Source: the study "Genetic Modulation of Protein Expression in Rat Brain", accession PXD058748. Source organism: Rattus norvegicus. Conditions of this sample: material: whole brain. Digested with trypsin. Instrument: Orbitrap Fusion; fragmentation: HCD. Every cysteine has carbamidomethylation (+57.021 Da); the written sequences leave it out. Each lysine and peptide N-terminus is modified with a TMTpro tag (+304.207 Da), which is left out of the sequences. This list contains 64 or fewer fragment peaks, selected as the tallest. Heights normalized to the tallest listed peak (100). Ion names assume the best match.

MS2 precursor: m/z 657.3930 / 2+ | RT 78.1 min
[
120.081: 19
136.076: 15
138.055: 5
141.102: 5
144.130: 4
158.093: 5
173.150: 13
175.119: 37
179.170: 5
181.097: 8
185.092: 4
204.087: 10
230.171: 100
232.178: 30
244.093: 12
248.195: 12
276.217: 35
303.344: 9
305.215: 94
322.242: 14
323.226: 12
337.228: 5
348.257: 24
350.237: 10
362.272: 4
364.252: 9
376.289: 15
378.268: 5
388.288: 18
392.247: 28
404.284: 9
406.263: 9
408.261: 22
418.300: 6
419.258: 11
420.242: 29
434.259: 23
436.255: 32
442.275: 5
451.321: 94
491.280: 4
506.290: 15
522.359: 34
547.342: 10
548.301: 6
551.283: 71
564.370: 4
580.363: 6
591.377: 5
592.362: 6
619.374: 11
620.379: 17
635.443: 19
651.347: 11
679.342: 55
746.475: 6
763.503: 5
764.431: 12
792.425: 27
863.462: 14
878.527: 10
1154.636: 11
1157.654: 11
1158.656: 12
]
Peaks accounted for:
ion	m/z
y1 +K	451.32
y2 +A	522.36
y3 +L	635.44
y5 +GA	763.50
y6 +D	878.53
b1 +M	436.26
b2 +D	551.28
b4 +GA	679.34
b5 +L	792.43
b6 +A	863.46
y5-NH3	746.48
a1	408.26
a4	651.35
a5	764.43
int DGA	244.09
intact tag	305.22
Potential peptides:
  MDGALAK | 90%
Monoisotopic mass: 1312.7670 Da | Error: +3.4 ppm | Matched intensity: 44% | Protein match: RCG60691 (rCG_60691, A6JJM0) | Protein positions: 1-7 | Taxon: Rattus norvegicus